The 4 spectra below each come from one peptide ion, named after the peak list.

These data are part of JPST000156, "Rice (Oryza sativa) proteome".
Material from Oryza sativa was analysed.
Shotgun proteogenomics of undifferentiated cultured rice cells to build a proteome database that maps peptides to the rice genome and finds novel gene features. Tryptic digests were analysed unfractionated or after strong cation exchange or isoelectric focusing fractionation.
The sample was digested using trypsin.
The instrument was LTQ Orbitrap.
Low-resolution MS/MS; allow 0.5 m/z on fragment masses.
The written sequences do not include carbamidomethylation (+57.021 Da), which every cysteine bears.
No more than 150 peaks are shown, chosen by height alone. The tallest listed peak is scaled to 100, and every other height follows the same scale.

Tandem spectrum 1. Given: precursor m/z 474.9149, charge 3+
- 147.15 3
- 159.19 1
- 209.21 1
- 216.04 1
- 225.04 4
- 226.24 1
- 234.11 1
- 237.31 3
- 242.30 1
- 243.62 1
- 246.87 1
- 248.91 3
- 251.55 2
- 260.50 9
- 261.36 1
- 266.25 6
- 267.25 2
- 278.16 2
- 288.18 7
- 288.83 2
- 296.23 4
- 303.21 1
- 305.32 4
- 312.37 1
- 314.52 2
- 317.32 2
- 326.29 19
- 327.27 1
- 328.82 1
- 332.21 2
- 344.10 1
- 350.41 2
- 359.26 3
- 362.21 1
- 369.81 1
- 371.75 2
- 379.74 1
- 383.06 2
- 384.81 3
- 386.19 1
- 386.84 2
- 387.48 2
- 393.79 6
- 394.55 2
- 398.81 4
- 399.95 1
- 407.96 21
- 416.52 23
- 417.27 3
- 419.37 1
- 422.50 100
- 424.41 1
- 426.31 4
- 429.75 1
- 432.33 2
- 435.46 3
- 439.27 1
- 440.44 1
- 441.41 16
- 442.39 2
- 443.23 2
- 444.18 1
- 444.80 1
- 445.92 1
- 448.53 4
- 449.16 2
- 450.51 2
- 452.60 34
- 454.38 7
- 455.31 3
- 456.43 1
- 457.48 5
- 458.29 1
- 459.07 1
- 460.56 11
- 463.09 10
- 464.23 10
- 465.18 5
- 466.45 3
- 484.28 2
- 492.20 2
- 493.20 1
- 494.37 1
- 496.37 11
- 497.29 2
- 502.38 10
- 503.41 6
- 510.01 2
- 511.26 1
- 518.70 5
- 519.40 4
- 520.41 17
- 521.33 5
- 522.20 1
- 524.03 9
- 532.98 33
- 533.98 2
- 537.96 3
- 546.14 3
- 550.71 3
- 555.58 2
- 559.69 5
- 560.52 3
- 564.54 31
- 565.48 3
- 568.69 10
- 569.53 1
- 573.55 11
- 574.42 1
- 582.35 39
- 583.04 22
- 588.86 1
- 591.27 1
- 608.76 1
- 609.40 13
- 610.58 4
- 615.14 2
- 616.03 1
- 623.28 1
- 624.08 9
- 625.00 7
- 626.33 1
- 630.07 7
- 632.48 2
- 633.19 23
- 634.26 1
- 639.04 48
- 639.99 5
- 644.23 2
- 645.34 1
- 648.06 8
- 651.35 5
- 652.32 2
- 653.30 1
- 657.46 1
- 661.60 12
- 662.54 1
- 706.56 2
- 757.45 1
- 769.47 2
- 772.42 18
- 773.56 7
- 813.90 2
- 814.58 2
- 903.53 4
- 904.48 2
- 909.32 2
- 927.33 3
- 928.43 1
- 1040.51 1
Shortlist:
#1 TGHSHMYLHVLK 99%
Labelled peaks: 147.15 is y1+ +K, 359.26 is y3+ +VL, 496.37 is y4+ +H, 609.40 is y5+ +L, 772.42 is y6+ +Y, 903.53 is y7+ +M, 452.60 is y7++, 564.54 is y9++ +SH, 422.50 is y10+++ +H, 661.60 is y11++ +G, 441.41 is y11+++, 296.23 is b3+ +TGH, 520.41 is b5+ +SH, 651.35 is b6+ +M, 326.29 is b6++, 407.96 is b7++ +Y, 927.33 is b8+ +L, 532.98 is b9++ +H, 582.35 is b10++ +V, 639.04 is b11++ +L, 624.08 is y10-H2O++, 278.16 is b3-H2O+, 502.38 is b5-H2O+, 524.03 is b9-H2O++, 573.55 is b10-H2O++, 260.50 is b5++ or y2+, 633.19 is y10++ or b6-H2O+, 497.29 is y4+ M+1, 521.33 is b5+ M+1, 610.58 is y5+ M+1, 652.32 is b6+ M+1, 773.56 is y6+ M+1, 904.48 is y7+ M+1, 928.43 is b8+ M+1

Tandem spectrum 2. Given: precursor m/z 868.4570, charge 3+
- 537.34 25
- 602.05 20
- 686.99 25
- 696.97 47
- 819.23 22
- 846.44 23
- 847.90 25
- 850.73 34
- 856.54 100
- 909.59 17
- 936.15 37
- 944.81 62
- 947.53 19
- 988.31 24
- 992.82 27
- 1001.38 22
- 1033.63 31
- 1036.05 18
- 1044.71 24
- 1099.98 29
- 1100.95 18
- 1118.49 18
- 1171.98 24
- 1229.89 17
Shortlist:
#1 [Acetyl]-AESGQSIASDVTALIGNTPLVYLNK 90%
Labelled peaks: 537.34 is y4+, 846.44 is y7+ +PLV, 947.53 is y8+ +T, 1118.49 is y10+ +GN, 909.59 is y17++, 944.81 is y18++ +A, 1001.38 is y19++ +I, 602.05 is b6+, 988.31 is b10+, 686.99 is b14++, 1033.63 is b21++, 936.15 is y18-H2O++, 1036.05 is y20-H2O++, 1099.98 is y21-H2O++, 1171.98 is b23++ or y23-H2O++

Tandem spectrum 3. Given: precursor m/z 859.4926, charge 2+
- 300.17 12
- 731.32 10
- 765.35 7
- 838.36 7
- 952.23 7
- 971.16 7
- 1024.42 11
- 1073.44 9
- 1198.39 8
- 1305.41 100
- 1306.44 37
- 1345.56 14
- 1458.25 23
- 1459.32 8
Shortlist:
#1 IGEIPAIEEFVFLKL 90%
Labelled peaks: 1024.42 is y8+, 1305.41 is y11+ +PAI, 300.17 is b3+ +IGE, 952.23 is b9+, 1198.39 is b11+ +FV, 1345.56 is b12+ +F, 765.35 is y13-H2O++, 1306.44 is y11+ M+1

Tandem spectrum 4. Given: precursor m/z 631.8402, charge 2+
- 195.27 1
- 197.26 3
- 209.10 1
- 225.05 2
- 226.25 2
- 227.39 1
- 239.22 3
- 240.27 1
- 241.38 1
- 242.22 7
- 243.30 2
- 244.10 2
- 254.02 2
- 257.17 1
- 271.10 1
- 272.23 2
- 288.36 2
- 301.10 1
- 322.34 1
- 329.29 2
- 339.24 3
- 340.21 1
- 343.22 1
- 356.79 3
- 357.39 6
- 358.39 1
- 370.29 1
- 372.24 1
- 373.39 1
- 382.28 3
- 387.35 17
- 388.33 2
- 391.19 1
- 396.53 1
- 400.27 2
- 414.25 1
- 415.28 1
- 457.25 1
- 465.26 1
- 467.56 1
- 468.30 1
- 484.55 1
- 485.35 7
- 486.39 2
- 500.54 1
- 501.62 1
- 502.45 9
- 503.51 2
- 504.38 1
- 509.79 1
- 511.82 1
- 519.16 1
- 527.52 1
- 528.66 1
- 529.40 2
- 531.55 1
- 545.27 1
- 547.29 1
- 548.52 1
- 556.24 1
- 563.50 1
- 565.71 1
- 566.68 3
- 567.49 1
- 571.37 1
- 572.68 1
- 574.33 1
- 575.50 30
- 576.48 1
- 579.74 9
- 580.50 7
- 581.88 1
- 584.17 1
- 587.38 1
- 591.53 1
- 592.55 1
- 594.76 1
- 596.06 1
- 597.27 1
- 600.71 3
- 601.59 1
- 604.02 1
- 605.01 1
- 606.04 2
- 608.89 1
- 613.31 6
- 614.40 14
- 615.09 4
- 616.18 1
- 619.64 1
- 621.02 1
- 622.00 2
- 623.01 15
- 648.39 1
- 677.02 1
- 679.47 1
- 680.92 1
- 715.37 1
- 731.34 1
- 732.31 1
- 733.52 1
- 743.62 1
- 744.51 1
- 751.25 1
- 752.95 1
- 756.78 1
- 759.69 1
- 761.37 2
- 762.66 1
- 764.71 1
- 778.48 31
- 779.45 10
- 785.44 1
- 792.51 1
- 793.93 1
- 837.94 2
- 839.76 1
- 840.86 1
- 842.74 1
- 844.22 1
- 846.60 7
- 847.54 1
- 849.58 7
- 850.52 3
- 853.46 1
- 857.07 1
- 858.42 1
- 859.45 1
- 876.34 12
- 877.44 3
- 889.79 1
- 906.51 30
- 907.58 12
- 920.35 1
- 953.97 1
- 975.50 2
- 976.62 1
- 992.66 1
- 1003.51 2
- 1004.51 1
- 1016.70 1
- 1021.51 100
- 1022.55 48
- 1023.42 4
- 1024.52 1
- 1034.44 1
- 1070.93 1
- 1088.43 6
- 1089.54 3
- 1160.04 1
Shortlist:
#1 LKDGAFEDVLR 99%
Labelled peaks: 288.36 is y2+ +LR, 387.35 is y3+ +V, 502.45 is y4+ +D, 778.48 is y6+ +FE, 849.58 is y7+ +A, 906.51 is y8+ +G, 1021.51 is y9+ +D, 575.50 is y10++ +K, 242.22 is b2+ +LK, 357.39 is b3+ +D, 876.34 is b8+, 975.50 is b9+ +V, 613.31 is y5-H2O+, 1003.51 is y9-H2O+, 339.24 is b3-H2O+, 614.40 is b6-H2O+ or y5-NH3+, 623.01 is p-H2O++, 358.39 is b3+ M+1, 388.33 is y3+ M+1, 503.51 is y4+ M+1, 779.45 is y6+ M+1, 850.52 is y7+ M+1, 877.44 is b8+ M+1, 907.58 is y8+ M+1, 976.62 is b9+ M+1, 1004.51 is y9-H2O+ M+1, 1022.55 is y9+ M+1